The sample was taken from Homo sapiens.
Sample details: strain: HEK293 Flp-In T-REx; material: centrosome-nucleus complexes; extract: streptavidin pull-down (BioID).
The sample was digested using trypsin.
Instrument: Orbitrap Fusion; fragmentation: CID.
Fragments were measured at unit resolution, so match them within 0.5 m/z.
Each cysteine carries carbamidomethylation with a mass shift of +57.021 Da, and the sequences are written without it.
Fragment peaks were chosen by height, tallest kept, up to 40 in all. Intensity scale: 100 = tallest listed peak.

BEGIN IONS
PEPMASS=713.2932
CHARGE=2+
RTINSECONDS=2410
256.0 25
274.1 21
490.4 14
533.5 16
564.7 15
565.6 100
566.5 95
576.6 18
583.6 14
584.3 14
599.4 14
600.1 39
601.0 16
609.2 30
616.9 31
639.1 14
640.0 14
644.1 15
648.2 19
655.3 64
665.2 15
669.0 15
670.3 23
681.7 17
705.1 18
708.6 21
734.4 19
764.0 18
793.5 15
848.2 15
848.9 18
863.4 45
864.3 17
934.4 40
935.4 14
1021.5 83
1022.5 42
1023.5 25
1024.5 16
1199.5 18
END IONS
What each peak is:
490.4 y4
734.4 y6 +ED
863.4 y7 +E
934.4 y8 +A
1021.5 y9 +S
274.1 b3 or y2
864.3 y7 13C
935.4 y8 13C
1022.5 y9 13C
Putative peptide: DSAMSAEEDTDVR (prob. 99%)
Elemental formula: C54H88N16O27S; Calculated monoisotopic mass: 1424.5726 Da; Cleavages seen: 5 of 12; Protein: M-phase phosphoprotein 8 (MPHOSPH8, Q99549); Protein positions: 315-327; Taxon: Homo sapiens; Precursor neutral mass: 1424.572 Da; Stretches of unproven order: D1-M4, E8-D9, T10-R13